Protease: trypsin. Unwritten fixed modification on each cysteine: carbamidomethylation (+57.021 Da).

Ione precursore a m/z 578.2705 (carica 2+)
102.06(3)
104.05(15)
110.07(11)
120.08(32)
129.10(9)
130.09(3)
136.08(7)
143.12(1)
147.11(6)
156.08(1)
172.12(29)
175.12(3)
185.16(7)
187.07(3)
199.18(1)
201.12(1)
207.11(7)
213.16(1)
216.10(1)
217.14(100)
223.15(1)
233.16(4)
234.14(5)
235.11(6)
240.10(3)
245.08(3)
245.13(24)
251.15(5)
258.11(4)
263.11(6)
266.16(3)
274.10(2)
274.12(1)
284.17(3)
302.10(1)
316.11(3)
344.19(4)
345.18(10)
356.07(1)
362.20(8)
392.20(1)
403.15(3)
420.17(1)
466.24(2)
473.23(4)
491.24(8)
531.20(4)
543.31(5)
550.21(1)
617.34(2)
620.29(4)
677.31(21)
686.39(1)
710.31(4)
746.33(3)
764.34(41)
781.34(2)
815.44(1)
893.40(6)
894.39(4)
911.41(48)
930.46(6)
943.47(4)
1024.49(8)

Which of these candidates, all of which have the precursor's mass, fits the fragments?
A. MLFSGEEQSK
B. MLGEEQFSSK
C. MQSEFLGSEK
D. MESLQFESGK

Candidate A.

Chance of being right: 0.99
Peak identities: immonium E = 102.06, immonium M = 104.05, immonium F = 120.08, y1-H2O+ = 129.10, y1-NH3+ = 130.09, y1+ = 147.11, int. GE = 187.07, int. FS-CO = 207.11, int. QS = 216.10, a2+ = 217.14, y2+ = 234.14, int. FS = 235.11, int. EQ-H2O = 240.10, b2+ = 245.13, int. EQ = 258.11, int. SGE = 274.10, int. GEE = 316.11, y3-H2O+ = 344.19, y3-NH3+ = 345.18, y3+ = 362.20, b3+ = 392.20, int. SGEE = 403.15, y4-H2O+ = 473.23, y4+ = 491.24, y5+ = 620.29, y6+ = 677.31, y7-H2O+ = 746.33, y7+ = 764.34, y8-H2O+ = 893.40, y8-NH3+ = 894.39, y8+ = 911.41, y9+ = 1024.49